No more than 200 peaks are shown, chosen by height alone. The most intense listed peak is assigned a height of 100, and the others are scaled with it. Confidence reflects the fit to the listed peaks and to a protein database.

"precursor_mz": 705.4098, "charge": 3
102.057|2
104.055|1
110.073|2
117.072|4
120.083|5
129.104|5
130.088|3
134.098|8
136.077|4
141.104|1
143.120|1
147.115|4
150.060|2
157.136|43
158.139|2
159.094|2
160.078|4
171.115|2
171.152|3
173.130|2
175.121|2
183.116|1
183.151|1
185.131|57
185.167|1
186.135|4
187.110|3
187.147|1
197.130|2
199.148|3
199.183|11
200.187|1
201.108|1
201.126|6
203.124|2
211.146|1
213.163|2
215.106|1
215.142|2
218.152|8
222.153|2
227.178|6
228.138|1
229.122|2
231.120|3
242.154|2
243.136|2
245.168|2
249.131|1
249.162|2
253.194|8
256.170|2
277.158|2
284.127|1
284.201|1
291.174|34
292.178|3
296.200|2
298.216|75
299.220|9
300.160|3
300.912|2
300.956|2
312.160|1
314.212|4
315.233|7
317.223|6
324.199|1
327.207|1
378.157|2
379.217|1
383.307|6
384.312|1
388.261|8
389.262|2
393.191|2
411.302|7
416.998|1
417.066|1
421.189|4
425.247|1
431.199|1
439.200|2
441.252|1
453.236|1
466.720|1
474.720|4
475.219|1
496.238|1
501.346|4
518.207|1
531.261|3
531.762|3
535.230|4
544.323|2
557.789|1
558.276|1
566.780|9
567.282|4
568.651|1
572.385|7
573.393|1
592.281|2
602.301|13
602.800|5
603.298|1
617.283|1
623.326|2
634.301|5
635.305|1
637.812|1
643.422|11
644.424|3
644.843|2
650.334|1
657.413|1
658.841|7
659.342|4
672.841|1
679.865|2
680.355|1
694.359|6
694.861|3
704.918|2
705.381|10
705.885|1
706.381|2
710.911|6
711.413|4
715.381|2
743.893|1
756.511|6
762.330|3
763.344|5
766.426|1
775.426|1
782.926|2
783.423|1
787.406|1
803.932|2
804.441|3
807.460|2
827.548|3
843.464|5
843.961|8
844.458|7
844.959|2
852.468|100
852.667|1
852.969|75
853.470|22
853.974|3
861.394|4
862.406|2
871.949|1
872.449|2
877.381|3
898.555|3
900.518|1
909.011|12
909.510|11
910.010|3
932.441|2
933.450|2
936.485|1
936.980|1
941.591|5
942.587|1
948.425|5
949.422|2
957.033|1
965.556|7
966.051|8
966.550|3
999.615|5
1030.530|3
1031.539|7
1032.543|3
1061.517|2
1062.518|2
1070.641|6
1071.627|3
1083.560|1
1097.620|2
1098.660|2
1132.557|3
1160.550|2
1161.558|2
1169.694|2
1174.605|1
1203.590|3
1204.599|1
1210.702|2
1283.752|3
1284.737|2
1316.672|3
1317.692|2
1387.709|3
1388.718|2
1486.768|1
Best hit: AILIPGEHNVENALAAIAVAK (prob. 0.90)
PTMs: none
Chemical formula: C95H160N26O28
Theoretical neutral mass: 2113.1895 Da
Mass error: +8.5 ppm
Matched intensity: 63%
Backbone bonds with an ion: 18 of 20
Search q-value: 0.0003
Protein: UDP-N-acetylmuramoylalanine--D-glutamate ligase (murD, A0AAW9K2X2)
Protein positions: 274-294
Organism: Carnobacterium maltaromaticum
Measured neutral mass: 2113.208 Da
Residues the ladder does not order: A1-I2, P5-G6
Fragment matches:
m/z 102.057: immonium E
m/z 110.073: immonium H
m/z 129.104: y(1)-H2O
m/z 130.088: y(1)-NH3
m/z 143.120: int(AV-CO)
m/z 147.115: y(1)
m/z 157.136: a(2)
m/z 158.139: a(2) isotope
m/z 171.115: int(AV)
m/z 183.151: int(IP-CO)
m/z 185.131: b(2)
m/z 186.135: b(2) isotope
m/z 199.183: int(IL-CO)
m/z 200.187: int(IL-CO) isotope
m/z 201.126: y(2)-NH3
m/z 211.146: int(IP)
m/z 218.152: y(2)
m/z 227.178: int(IL)
m/z 229.122: int(VE)
m/z 242.154: int(AVA)
m/z 256.170: int(ALA)
m/z 284.127: int(PGE)
m/z 284.201: int(IAV)
m/z 298.216: b(3)
m/z 299.220: b(3) isotope
m/z 317.223: y(3)
m/z 327.207: int(ALAA)
m/z 383.307: a(4)
m/z 384.312: a(4) isotope
m/z 388.261: y(4)
m/z 389.262: y(4) isotope
m/z 411.302: b(4)
m/z 421.189: int(PGEH)
m/z 501.346: y(5)
m/z 535.230: int(PGEHN)
m/z 572.385: y(6)
m/z 573.393: y(6) isotope
m/z 634.301: int(PGEHNV)
m/z 635.305: int(PGEHNV) isotope
m/z 643.422: y(7)
m/z 644.424: y(7) isotope
m/z 679.865: b(13)²⁺
m/z 710.911: y(14)²⁺
m/z 711.413: y(14)²⁺ isotope
m/z 756.511: y(8)
m/z 766.426: y(15)-H2O²⁺
m/z 775.426: y(15)²⁺
m/z 827.548: y(9)
m/z 843.464: y(17)-H2O²⁺
m/z 843.961: y(17)-NH3²⁺
m/z 844.458: y(17)-NH3²⁺ isotope
m/z 844.959: y(17)-NH3²⁺ 2nd isotope
m/z 852.468: y(17)²⁺
m/z 852.969: y(17)²⁺ isotope
m/z 853.470: y(17)²⁺ 2nd isotope
m/z 853.974: y(17)²⁺ 3rd isotope
m/z 909.011: y(18)²⁺
m/z 909.510: y(18)²⁺ isotope
m/z 910.010: y(18)²⁺ 2nd isotope
m/z 941.591: y(10)
m/z 942.587: y(10) isotope
m/z 957.033: y(19)-NH3²⁺
m/z 965.556: y(19)²⁺
m/z 966.051: y(19)²⁺ isotope
m/z 966.550: y(19)²⁺ 2nd isotope
m/z 1070.641: y(11)
m/z 1169.694: y(12)
m/z 1283.752: y(13)

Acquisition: Sample conditions: material: bacterial cells; medium: meat simulation medium; time: exponential growth phase. Cleavage enzyme: trypsin. The measurements used Q Exactive HF-X as the mass spectrometer and HCD for fragmentation.